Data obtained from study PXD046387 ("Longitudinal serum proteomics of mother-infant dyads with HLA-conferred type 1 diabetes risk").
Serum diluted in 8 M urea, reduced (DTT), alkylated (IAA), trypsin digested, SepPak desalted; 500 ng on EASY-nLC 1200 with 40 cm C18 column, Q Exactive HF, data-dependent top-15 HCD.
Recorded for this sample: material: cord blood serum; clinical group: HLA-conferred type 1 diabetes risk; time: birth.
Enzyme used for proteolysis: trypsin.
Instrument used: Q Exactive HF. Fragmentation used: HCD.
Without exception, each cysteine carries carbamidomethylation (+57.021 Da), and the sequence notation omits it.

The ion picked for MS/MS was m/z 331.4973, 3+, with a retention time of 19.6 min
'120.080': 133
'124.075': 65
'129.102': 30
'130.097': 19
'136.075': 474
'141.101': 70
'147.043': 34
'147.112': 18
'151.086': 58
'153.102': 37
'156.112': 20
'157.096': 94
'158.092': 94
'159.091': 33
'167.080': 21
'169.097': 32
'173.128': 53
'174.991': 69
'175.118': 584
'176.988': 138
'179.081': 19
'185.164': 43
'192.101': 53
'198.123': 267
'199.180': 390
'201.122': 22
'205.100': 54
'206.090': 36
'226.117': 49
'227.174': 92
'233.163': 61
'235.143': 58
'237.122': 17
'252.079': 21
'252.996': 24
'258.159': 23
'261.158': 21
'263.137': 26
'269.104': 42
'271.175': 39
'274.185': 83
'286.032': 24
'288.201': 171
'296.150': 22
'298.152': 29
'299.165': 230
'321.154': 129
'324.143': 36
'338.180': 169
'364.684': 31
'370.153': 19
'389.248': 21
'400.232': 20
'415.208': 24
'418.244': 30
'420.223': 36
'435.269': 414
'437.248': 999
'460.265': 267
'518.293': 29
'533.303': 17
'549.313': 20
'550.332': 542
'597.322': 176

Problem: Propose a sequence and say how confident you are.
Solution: YTMHWVR (almost certain, 99%)

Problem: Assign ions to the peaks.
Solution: 175.118: y1, 136.075: immonium Y, 460.265: y3, 299.165: y4++, 597.322: y4, 158.092: y1-NH3, 274.185: y2, 159.091: immonium W, 364.684: y5++, 415.208: y6++, 370.153: int. TMH, 237.122: a2

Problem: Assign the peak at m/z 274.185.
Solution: m/z 274.185 corresponds to y2, i.e. the last 2 residues (VR), charge 1+.

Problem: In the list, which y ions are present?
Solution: y1, y2, y3, y4, y5 and y6.

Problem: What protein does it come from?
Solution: Immunoglobulin heavy variable 3-43 (IGHV3-43, A0A0B4J1X8), residues 51 to 57.

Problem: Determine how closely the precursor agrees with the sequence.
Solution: The calculated m/z comes out at 331.4972, for an error of +0.3 ppm.